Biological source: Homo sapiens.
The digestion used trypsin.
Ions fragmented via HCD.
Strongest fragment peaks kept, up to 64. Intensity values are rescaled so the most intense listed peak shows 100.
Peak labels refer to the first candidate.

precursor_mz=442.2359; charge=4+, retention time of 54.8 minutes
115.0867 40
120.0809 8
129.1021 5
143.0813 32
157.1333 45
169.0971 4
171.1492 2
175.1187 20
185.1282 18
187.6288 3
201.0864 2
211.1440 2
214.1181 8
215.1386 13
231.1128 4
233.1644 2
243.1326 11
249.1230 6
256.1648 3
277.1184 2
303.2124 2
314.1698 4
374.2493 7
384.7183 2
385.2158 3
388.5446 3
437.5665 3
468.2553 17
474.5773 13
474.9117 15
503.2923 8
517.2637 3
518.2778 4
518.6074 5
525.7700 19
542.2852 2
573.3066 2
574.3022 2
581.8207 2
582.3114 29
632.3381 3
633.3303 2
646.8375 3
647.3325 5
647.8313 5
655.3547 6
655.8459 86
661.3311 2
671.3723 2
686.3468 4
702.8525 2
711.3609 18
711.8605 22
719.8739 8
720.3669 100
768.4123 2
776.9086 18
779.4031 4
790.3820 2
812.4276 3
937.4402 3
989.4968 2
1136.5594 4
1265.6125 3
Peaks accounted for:
mz,ion
175.1187,y1 +R
303.2124,y2 +K
374.2493,y3 +A
187.6288,y3++
503.2923,y4 +E
632.3381,y5 +E
779.4031,y6 +F
468.2553,y7++ +R
525.7700,y8++ +N[Deamidated]
582.3114,y9++ +L
388.5446,y9+++
655.8459,y10++ +F
437.5665,y10+++
720.3669,y11++ +E
776.9086,y12++ +L
518.2778,y12+++
812.4276,y13++ +A
143.0813,b2 +AA
214.1181,b3 +A
573.3066,y9-H2O++
646.8375,y10-H2O++
647.3325,y10-NH3++
711.3609,y11-H2O++
711.8605,y11-NH3++
115.0867,a2
157.1333,int(AL-CO)
185.1282,int(AL)
201.0864,int(EA)
215.1386,int(LE-CO)
243.1326,int(LE)
249.1230,int(EF-CO)
256.1648,int(AAL)
277.1184,int(EF)
314.1698,int(ALE)
385.2158,int(LN[Deamidated]R)
120.0809,imm F
518.6074,y12+++ isotope
647.8313,y10-NH3++ isotope
Match: AAALEFLN[Deamidated]RFEEAKR [near certain]
PTMs: deamidation on N8 | Molecular formula: C79H124N22O24 | Calculated monoisotopic mass: 1764.9159 Da | Intensity explained: 85% | Cleavages seen: 13 of 14 | Source protein: Stress-induced-phosphoprotein 1 (STIP1, P31948) | Protein positions: 79-93